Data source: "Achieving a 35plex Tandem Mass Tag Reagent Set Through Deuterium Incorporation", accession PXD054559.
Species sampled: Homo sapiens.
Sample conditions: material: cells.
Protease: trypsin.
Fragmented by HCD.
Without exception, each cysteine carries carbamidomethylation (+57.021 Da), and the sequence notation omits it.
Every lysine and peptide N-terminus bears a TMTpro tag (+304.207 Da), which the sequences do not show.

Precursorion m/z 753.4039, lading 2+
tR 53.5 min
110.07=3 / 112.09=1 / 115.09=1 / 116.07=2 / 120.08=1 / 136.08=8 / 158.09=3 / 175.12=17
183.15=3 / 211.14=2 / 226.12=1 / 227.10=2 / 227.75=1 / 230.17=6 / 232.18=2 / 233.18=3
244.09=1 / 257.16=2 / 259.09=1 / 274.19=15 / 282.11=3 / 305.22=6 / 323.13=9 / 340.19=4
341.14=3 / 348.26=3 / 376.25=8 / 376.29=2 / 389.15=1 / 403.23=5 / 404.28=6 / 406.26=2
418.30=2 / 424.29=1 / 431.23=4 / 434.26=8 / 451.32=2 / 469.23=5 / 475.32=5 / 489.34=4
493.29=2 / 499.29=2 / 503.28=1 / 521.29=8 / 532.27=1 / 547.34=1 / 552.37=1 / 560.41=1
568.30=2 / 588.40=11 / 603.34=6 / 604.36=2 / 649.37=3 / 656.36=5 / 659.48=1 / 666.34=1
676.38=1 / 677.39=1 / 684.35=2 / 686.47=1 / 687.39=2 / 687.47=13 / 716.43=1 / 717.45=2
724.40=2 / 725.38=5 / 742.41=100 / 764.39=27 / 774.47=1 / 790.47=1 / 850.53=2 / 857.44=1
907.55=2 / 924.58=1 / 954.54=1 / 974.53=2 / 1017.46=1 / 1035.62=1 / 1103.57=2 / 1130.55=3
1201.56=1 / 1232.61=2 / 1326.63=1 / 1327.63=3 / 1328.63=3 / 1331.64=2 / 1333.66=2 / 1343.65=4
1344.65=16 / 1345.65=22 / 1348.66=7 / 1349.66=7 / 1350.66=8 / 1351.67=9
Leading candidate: ALCDPLEEVR
Certainty: 99%
Molecular formula: C58[13C]7H109N15[15N]2O21S; Calculated mass: 1504.7880 Da; Share of listed intensity explained: 49%; Bonds covered: 8 of 9; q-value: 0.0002
Fragment ions: y1 = 175.12, y2 = 274.19, y3 = 403.23, y4 = 532.27, y6 = 742.41, y7 = 857.44, y8 = 1017.46, y9 = 1130.55, b1 = 376.25, b2 = 489.34, b3 = 649.37, b4 = 764.39, b6 = 974.53, b7 = 1103.57, b8 = 1232.61, y1-NH3 = 158.09, y2-NH3 = 257.16, y6-H2O = 724.40, y6-NH3 = 725.38, a1 = 348.26, int(PL-CO) = 183.15, int(PL) = 211.14, int(EE) = 259.09, int(PLE) = 340.19, int(LCD) = 389.15, int(PLEE) = 469.23, int(PLEEV) = 568.30, imm(R-NH3) = 112.09, cleaved tag = 305.22